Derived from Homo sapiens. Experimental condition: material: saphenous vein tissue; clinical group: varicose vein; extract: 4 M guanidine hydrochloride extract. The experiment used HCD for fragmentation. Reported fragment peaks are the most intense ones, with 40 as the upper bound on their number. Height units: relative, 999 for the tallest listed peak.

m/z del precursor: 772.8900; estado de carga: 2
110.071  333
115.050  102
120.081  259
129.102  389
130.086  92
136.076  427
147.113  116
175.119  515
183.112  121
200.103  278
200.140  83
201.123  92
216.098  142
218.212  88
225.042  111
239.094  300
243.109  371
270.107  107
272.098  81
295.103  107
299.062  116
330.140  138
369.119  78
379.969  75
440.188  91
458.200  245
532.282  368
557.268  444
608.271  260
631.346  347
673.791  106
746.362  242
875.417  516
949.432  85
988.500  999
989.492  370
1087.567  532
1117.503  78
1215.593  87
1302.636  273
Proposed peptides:
1) [Carbamyl]-AQSQVLEDVSQAAR | firm
Modified residues: carbamylation on the N-terminus
Molecular formula: C62H105N21O25
Calculated mass: 1543.7590 Da
Explained intensity: 53%
Cleavages seen: 9 of 13
Organism: Homo sapiens
Observed mass: 1543.765 Da
Residues whose order the peaks leave open: E7-D8, S10-A13
Fragment assignments: 175.119 y1 +R; 532.282 y5; 631.346 y6 +V; 875.417 y8 +ED; 988.500 y9 +L; 1087.567 y10 +V; 115.050 b1 +[Carbamyl]-A; 243.109 b2 +Q; 330.140 b3 +S; 458.200 b4 +Q; 557.268 b5 +V; 440.188 b4-18; 200.103 internal QA; 216.098 internal QS